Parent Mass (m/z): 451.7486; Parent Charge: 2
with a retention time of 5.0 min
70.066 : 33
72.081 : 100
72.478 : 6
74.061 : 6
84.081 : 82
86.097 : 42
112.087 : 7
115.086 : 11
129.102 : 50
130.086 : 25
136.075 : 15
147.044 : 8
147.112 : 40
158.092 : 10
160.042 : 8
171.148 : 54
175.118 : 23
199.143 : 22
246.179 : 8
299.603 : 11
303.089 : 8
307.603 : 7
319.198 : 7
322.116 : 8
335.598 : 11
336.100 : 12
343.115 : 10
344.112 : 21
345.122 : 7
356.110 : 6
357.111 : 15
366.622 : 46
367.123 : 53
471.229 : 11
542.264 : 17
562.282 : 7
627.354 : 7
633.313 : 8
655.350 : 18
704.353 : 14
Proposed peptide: VVAAGADATK (prob. 99%)
PTMs: none
Molecular formula: C38H67N11O14
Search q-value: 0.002
Species: Nitrospira moscoviensis
Order taken from the database: G5-D7
Ion assignments:
147.112  y1
319.198  y3
562.282  y6
633.313  y7
704.353  y8
199.143  b2
655.350  b8
129.102  y1-H2O
130.086  y1-NH3
171.148  a2
72.081  immonium V
74.061  immonium T
84.081  immonium K-NH3

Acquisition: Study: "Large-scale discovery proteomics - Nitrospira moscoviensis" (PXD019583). Sample species: Nitrospira moscoviensis. Sample conditions: run type: fraction series; strain: M-1; genome: NZ_CP011801.1; material: cells; medium: NOB mineral salts medium with nitrite; setting: membrane bioreactor, steady state; extract: soluble protein fraction, high pH reversed-phase fractionated; fraction: high pH fraction 1. Enzymatic digestion was performed using trypsin. The instrument in this experiment was Q Exactive.